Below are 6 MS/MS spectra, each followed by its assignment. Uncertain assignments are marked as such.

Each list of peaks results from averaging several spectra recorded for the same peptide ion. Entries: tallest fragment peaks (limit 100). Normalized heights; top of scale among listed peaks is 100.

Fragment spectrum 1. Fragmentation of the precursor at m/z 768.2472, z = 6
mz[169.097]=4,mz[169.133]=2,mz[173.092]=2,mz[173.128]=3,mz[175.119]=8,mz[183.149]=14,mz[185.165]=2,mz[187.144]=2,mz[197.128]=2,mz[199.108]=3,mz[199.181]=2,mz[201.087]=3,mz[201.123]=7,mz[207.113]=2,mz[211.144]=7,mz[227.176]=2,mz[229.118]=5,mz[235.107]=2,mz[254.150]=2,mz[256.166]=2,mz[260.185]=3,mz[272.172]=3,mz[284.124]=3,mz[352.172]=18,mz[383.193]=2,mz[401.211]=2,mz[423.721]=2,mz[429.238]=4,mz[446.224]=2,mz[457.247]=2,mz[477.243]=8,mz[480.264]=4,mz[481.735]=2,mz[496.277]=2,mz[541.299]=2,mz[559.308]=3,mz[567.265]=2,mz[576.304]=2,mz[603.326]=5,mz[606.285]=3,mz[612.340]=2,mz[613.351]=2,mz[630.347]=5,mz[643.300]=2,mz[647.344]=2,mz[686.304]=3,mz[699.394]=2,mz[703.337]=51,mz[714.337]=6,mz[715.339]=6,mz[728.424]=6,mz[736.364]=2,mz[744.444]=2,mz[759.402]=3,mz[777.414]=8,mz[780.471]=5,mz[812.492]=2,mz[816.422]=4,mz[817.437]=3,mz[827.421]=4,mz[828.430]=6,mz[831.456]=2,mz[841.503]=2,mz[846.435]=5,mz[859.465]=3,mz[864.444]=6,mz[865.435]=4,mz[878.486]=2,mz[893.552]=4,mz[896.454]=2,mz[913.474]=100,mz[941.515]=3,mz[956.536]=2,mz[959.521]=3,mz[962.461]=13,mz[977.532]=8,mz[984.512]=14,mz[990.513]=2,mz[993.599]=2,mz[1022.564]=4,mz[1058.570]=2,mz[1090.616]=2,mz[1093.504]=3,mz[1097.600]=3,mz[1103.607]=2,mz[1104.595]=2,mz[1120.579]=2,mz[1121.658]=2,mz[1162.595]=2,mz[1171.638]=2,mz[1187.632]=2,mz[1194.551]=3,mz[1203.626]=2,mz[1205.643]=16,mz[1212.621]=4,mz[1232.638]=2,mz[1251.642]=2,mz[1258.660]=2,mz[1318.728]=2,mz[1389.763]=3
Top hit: GVLKPGVELVEPTSGNTGIALAYVAAARGYKLTLTMPETMSIER
Confidence: 0.60
Assigned peaks: 175.12 -> y(1), 736.36 -> y(6), 962.46 -> y(8), 481.74 -> y(8)(2+), 1093.50 -> y(9), 1194.55 -> y(10), 780.47 -> b(8), 893.55 -> b(9), 1121.66 -> b(11), 816.42 -> y(14)-H2O(2+), 1389.76 -> b(14)-NH3, 859.47 -> b(18)-H2O(2+)

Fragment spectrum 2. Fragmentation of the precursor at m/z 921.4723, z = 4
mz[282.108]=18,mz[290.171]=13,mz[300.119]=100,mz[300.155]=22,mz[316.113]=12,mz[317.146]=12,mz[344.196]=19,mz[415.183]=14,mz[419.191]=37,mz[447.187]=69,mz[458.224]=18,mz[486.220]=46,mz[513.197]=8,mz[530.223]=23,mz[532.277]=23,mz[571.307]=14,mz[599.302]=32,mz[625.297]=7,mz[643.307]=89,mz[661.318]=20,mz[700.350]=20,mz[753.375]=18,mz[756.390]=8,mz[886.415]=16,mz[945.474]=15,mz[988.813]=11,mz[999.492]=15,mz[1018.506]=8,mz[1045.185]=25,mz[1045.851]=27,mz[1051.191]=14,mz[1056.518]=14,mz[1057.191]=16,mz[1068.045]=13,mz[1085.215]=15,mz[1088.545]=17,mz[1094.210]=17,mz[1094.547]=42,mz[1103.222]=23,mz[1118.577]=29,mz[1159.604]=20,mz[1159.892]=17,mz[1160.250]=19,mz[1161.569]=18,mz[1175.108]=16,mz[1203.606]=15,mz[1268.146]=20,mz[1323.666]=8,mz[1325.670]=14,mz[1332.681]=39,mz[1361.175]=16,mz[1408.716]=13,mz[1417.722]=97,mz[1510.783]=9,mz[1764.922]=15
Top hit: GIEDALTADGKPLLDVWMSHGDKVTAIPSDFITVA
Confidence: 0.90
Matched intensity: 53%
Backbone bonds with an ion: 13 of 34
Assigned peaks: 290.17 -> y(3), 300.16 -> b(3), 415.18 -> b(4), 486.22 -> b(5), 599.30 -> b(6), 700.35 -> b(7), 886.42 -> b(9), 1161.57 -> b(22)(2+), 1325.67 -> b(25)(2+), 1361.18 -> b(26)(2+), 1417.72 -> b(27)(2+), 945.47 -> b(27)(3+), 1045.19 -> b(30)(3+), 1094.21 -> b(31)(3+), 753.38 -> b(8)-H2O, 1408.72 -> b(27)-H2O(2+), 458.22 -> a(5), 571.31 -> a(6), 282.11 -> int PSD-H2O, 300.12 -> int PSD, 316.11 -> int EDA, 447.19 -> int PSDF, 661.32 -> int PSDFIT, 1094.55 -> b(31)(3+)+i

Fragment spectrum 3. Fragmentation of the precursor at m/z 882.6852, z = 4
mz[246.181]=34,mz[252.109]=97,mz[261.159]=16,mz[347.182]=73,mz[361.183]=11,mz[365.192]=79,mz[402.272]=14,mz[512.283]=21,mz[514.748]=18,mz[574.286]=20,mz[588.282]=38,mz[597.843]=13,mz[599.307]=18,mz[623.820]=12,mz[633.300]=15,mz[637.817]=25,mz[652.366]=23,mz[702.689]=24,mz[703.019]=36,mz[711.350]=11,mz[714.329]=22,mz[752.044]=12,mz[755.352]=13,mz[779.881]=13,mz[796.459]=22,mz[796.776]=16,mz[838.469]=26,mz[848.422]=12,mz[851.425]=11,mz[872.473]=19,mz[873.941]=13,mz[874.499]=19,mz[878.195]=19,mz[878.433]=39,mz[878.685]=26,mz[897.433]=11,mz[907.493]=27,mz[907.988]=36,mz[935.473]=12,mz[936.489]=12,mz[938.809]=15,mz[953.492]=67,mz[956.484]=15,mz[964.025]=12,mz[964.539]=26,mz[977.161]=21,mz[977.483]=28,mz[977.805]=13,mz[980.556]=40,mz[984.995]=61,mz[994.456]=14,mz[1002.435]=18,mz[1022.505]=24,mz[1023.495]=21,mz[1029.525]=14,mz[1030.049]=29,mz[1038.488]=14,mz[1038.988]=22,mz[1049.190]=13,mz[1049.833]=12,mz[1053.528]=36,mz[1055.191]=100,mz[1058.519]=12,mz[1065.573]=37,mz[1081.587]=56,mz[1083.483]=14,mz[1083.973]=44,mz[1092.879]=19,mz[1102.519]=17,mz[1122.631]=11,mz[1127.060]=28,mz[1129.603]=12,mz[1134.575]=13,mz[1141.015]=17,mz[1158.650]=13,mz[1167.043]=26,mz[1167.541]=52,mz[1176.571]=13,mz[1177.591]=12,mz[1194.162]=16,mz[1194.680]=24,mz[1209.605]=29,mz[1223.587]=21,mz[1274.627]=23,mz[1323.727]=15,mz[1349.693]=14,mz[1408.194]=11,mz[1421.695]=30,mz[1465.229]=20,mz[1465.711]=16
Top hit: HNLPHN[Deamidated]SLN[Deamidated]FVFHGGSGSTAQEIKDSVSYGVVK
Confidence: 0.85
Other contenders: HNLPHN[Deamidated]SLNFVFHGGSGSTAQ[Deamidated]EIKDSVSYGVVK 0.10
Matched intensity: 56%
Backbone bonds with an ion: 19 of 32
Assigned peaks (first sequence): 246.18 -> y(2), 402.27 -> y(4), 652.37 -> y(6), 838.47 -> y(8), 953.49 -> y(9), 1081.59 -> y(10), 1194.68 -> y(11), 597.84 -> y(11)(2+), 1323.73 -> y(12), 956.48 -> y(19)(2+), 985.00 -> y(20)(2+), 1053.53 -> y(21)(2+), 702.69 -> y(21)(3+), 1127.06 -> y(22)(2+), 938.81 -> y(27)(3+), 1465.23 -> y(28)(2+), 977.16 -> y(28)(3+), 1055.19 -> y(30)(3+), 1092.88 -> y(31)(3+), 848.42 -> y(32)(4+), 252.11 -> b(2), 365.19 -> b(3), 599.31 -> b(5), 714.33 -> b(6), 1176.57 -> b(10), 1038.99 -> b(20)(2+), 1167.54 -> b(22)(2+), 897.43 -> b(25)(3+), 935.47 -> y(9)-H2O, 936.49 -> y(9)-NH3, 347.18 -> b(3)-H2O, 994.46 -> b(19)-H2O(2+), 878.20 -> precursor-H2O(4+), 878.43 -> precursor-NH3(4+), 703.02 -> y(21)(3+)+i, 878.69 -> precursor-NH3(4+)+i, 977.48 -> y(28)(3+)+i, 977.81 -> y(28)(3+)+2i, 1177.59 -> b(10)+i, 1465.71 -> y(28)(2+)+i

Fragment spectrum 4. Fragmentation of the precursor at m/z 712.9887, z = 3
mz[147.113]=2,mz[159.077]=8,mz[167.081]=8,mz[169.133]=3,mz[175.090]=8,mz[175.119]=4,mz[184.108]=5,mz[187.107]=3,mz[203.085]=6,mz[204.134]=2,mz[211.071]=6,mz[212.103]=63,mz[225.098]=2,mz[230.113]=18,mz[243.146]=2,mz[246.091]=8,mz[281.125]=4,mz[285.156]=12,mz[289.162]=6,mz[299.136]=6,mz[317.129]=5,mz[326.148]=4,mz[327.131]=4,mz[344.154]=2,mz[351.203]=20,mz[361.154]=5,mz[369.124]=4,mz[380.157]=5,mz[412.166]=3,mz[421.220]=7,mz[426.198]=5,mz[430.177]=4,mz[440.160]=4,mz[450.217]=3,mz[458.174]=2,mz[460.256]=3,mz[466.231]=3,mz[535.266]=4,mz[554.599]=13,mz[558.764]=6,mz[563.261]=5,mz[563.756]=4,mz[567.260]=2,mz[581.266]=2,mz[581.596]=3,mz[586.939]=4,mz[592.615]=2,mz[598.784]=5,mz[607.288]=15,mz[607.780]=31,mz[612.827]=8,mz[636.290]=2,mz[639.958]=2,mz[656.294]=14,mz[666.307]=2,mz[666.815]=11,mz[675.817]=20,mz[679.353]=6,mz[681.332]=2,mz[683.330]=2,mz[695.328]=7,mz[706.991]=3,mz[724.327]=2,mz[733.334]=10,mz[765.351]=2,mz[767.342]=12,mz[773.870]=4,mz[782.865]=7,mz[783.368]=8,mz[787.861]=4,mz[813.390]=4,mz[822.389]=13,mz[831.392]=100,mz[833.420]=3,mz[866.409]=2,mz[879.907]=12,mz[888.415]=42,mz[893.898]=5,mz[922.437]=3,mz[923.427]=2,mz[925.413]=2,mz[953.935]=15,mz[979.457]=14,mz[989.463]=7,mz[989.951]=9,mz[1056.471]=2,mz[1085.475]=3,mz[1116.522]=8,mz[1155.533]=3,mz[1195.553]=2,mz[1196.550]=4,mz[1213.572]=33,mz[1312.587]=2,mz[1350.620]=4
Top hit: GTAMN[Deamidated]PVDHPHGGGEGRN[Deamidated]FGK
Confidence: 0.99
Matched intensity: 57%
Backbone bonds with an ion: 16 of 20
Assigned peaks: 147.11 -> y(1), 204.13 -> y(2), 351.20 -> y(3), 466.23 -> y(4), 679.35 -> y(6), 922.44 -> y(9), 979.46 -> y(10), 1116.52 -> y(11), 558.76 -> y(11)(2+), 1213.57 -> y(12), 607.29 -> y(12)(2+), 1350.62 -> y(13), 675.82 -> y(13)(2+), 733.33 -> y(14)(2+), 782.87 -> y(15)(2+), 831.39 -> y(16)(2+), 989.95 -> y(19)(2+), 159.08 -> b(2), 230.11 -> b(3), 361.15 -> b(4), 187.11 -> y(2)-NH3, 1195.55 -> y(12)-H2O, 1196.55 -> y(12)-NH3, 666.82 -> y(13)-H2O(2+), 724.33 -> y(14)-H2O(2+), 773.87 -> y(15)-H2O(2+), 822.39 -> y(16)-H2O(2+), 879.91 -> y(17)-H2O(2+), 212.10 -> b(3)-H2O, 458.17 -> b(5)-H2O, 706.99 -> precursor-H2O(3+), 175.09 -> int AM-CO, 203.09 -> int AM, 683.33 -> int PVDHPH, 783.37 -> y(15)(2+)+i, 923.43 -> y(9)+i

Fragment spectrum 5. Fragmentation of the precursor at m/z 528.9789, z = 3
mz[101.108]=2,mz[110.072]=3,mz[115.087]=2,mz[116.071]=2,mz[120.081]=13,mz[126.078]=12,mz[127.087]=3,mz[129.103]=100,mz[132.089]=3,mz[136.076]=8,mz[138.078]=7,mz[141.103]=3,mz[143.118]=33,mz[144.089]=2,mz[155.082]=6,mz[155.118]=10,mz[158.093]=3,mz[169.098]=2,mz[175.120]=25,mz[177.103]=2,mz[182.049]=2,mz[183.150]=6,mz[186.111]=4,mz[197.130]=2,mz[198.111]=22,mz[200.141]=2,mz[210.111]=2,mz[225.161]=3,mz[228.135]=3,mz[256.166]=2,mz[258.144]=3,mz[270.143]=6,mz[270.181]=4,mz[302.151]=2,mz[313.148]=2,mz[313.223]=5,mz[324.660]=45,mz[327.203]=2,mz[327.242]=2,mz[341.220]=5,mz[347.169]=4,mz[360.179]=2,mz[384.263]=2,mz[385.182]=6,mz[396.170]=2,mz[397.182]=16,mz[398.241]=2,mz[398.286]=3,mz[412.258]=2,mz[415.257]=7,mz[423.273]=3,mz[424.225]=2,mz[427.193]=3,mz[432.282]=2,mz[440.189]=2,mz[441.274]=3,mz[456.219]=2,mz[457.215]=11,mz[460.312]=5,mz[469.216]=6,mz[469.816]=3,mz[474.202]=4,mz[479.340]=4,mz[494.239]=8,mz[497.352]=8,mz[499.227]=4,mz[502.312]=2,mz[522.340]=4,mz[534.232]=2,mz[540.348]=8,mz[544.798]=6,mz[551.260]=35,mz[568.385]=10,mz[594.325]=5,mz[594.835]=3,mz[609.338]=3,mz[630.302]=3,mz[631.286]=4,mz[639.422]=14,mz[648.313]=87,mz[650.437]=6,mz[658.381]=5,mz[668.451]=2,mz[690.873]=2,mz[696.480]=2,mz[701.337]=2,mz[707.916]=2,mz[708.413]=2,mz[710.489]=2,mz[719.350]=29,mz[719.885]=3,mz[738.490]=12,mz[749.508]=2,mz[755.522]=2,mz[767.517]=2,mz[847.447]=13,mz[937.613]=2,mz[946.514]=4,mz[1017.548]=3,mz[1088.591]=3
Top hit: GIVKVAAVKAPGFGDR
Confidence: 0.99
Matched intensity: 55%
Backbone bonds with an ion: 12 of 15
Assigned peaks: 175.12 -> y(1), 347.17 -> y(3), 494.24 -> y(4), 551.26 -> y(5), 648.31 -> y(6), 324.66 -> y(6)(2+), 719.35 -> y(7), 360.18 -> y(7)(2+), 847.45 -> y(8), 424.23 -> y(8)(2+), 946.51 -> y(9), 1017.55 -> y(10), 1088.59 -> y(11), 544.80 -> y(11)(2+), 658.38 -> y(13)(2+), 707.92 -> y(14)(2+), 270.18 -> b(3), 497.35 -> b(5), 568.39 -> b(6), 639.42 -> b(7), 738.49 -> b(8), 158.09 -> y(1)-NH3, 534.23 -> y(5)-NH3, 630.30 -> y(6)-H2O, 631.29 -> y(6)-NH3, 701.34 -> y(7)-H2O, 479.34 -> b(5)-H2O, 460.31 -> b(10)-H2O(2+), 143.12 -> a(2), 710.49 -> a(8), 127.09 -> int PG-CO, 141.10 -> int AP-CO, 155.08 -> int PG, 169.10 -> int AP, 200.14 -> int KA, 302.15 -> int PGF, 327.24 -> int VKV, 341.22 -> int VAAV, 474.20 -> int PGFGD, 101.11 -> immonium K, 120.08 -> immonium F, 708.41 -> y(14)(2+)+i

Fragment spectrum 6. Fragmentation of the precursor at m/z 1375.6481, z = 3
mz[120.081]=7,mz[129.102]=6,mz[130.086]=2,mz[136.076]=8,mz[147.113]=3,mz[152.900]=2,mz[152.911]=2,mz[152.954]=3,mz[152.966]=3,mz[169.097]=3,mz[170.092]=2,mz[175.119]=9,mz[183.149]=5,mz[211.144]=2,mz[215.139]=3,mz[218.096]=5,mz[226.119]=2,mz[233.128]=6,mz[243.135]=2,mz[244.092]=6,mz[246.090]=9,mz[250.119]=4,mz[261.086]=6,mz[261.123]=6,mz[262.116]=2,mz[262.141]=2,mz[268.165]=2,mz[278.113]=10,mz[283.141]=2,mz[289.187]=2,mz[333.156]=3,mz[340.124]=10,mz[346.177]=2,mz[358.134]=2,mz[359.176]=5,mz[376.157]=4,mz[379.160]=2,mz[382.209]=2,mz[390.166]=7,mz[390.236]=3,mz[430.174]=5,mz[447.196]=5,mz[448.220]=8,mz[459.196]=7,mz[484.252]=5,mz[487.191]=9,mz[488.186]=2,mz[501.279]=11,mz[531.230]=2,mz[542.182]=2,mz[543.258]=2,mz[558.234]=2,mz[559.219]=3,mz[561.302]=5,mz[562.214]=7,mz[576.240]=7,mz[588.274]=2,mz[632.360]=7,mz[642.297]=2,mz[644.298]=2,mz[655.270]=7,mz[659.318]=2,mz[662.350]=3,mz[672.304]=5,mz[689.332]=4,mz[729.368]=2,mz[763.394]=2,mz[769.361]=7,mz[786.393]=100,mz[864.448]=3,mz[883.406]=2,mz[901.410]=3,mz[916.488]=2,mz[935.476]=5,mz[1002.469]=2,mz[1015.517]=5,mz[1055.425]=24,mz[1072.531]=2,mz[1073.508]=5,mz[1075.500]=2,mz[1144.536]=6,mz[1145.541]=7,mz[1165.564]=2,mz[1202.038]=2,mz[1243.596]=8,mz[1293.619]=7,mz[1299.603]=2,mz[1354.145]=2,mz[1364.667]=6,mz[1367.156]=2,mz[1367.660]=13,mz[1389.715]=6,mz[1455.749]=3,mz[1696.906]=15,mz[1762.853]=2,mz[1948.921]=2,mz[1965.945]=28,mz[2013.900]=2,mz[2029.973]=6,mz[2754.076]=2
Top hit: HVDC[Carbamidomethyl]PGHADYVKN[Deamidated]M[Oxidation]ITGAAQMDGAILVVAATDGPMPQTR
Confidence: 0.60
Other contenders: HVDC[Carbamidomethyl]PGHADYVKN[Deamidated]MITGAAQM[Oxidation]DGAILVVAATDGPMPQTR 0.30
Assigned peaks (first sequence): 175.12 -> y(1), 501.28 -> y(4), 729.37 -> y(6), 786.39 -> y(7), 901.41 -> y(8), 1002.47 -> y(9), 1073.51 -> y(10), 1144.54 -> y(11), 1243.60 -> y(12), 1455.75 -> y(14), 1696.91 -> y(17), 484.25 -> y(4)-NH3, 769.36 -> y(7)-NH3, 883.41 -> y(8)-H2O, 1364.67 -> y(27)-H2O(2+), 244.09 -> int DGA, 376.16 -> int N[Deamidated]M[Oxidation]I, 487.19 -> int HADY, 136.08 -> immonium Y, 488.19 -> int HADY+i, 1145.54 -> y(11)+i

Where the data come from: The sample was sourced from Escherichia coli. The peptide ions were fragmented by HCD.